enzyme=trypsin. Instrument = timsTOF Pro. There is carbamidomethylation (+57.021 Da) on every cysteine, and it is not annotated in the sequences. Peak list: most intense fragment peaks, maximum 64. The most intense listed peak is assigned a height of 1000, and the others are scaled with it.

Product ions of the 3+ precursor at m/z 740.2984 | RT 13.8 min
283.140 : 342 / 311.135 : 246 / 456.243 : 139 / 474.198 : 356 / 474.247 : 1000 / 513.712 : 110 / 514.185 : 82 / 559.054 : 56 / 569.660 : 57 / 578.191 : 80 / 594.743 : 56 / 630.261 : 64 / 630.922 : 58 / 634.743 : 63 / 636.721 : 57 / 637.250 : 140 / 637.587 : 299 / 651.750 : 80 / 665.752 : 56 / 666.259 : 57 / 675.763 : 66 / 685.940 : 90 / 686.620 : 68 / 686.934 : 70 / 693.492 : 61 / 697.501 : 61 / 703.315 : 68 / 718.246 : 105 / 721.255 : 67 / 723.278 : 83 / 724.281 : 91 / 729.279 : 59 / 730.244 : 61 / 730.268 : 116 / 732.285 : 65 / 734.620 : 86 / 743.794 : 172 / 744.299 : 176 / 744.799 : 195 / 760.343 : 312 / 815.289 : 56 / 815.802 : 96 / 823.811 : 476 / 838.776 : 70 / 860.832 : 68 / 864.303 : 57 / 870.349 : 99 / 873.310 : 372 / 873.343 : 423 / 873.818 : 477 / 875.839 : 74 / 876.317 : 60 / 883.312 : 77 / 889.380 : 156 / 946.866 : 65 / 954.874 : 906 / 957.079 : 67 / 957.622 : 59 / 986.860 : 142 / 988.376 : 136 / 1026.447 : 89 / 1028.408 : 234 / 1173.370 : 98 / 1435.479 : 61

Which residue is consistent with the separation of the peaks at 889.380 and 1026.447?
The match is histidine (H): gap 137.067, residue mass 137.059.

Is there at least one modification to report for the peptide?
No modification to report.

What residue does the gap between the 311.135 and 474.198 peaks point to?
Subtraction gives 163.063, which matches the residue mass of tyrosine (Y) (163.063).

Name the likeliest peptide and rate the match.
YFYVCHYCHEGNDPETK - 0.99

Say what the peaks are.
* 474.247 = y4
* 703.315 = y6
* 760.343 = y7
* 889.380 = y8
* 1026.447 = y9
* 743.794 = y12(2+)
* 823.811 = y13(2+)
* 873.343 = y14(2+)
* 954.874 = y15(2+)
* 1028.408 = y16(2+)
* 685.940 = y16(3+)
* 311.135 = b2
* 474.198 = b3
* 870.349 = b6
* 665.752 = b9(2+)
* 730.268 = b10(2+)
* 815.802 = b12(2+)
* 873.310 = b13(2+)
* 456.243 = y4-H2O
* 666.259 = y11-H2O(2+)
* 815.289 = y13-NH3(2+)
* 864.303 = b13-H2O(2+)
* 283.140 = a2
* 734.620 = precursor-NH3(3+)
* 744.299 = y12(2+) 13C
* 744.799 = y12(2+) 13C2
* 873.818 = b13(2+) 13C